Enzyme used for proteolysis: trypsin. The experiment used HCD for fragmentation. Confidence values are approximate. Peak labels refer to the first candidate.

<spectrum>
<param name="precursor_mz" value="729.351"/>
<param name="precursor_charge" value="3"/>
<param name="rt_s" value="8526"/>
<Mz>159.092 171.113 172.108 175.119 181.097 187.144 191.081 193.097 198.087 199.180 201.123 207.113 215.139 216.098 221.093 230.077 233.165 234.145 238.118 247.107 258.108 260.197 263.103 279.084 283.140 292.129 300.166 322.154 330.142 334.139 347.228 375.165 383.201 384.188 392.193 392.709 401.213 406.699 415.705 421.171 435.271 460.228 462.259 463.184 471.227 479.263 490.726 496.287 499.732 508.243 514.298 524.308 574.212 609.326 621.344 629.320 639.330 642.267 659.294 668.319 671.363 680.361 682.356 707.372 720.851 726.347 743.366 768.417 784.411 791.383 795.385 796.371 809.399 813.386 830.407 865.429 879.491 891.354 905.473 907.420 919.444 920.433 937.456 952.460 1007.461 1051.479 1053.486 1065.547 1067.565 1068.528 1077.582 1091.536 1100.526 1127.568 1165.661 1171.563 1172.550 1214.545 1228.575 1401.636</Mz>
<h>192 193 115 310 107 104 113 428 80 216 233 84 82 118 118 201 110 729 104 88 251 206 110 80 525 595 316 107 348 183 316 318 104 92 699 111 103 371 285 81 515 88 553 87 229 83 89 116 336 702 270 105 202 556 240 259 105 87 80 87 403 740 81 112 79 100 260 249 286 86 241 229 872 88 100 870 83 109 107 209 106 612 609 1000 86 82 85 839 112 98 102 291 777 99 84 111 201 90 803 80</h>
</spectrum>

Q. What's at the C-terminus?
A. The residue is lysine (K).

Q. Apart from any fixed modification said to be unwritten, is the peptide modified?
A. Modified: yes (carbamylation on the N-terminus).

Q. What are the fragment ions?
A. [(234.145, "y2"), (347.228, "y3"), (462.259, "y4"), (609.326, "y5"), (680.361, "y6"), (809.399, "y7"), (937.456, "y8"), (1100.526, "y9"), (1171.563, "y10"), (1228.575, "y11"), (172.108, "b1"), (300.166, "b2"), (401.213, "b3"), (514.298, "b4"), (629.320, "b5"), (743.366, "b6"), (830.407, "b7"), (415.705, "b7 2+"), (508.243, "b9 2+"), (791.383, "y7-H2O"), (919.444, "y8-H2O"), (920.433, "y8-NH3"), (460.228, "y8-H2O 2+"), (283.140, "b2-NH3"), (383.201, "b3-H2O"), (384.188, "b3-NH3"), (496.287, "b4-H2O"), (726.347, "b6-NH3"), (813.386, "b7-NH3"), (406.699, "b7-H2O 2+"), (471.227, "b8-NH3 2+"), (499.732, "b9-NH3 2+"), (187.144, "int. TI-CO"), (198.087, "int. SQ-H2O"), (201.123, "int. IS"), (215.139, "int. TI"), (216.098, "int. SQ"), (230.077, "int. DN"), (258.108, "int. QE"), (263.103, "int. FD"), (292.129, "int. YQ"), (330.142, "int. NSQ"), (334.139, "int. AFD"), (421.171, "int. YQE"), (463.184, "int. EAFD")]

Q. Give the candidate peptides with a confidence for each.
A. [+43.0058]-KQTIDNSQGAYQEAFDISK 99%

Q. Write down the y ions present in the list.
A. y2, y3, y4, y5, y6, y7, y8, y9, y10 and y11.

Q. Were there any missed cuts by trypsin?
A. Cleavage did not occur after K1; the total is 1.

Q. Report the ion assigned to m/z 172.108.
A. That peak, m/z 172.108, is b1: the first residue (K), charge 1+.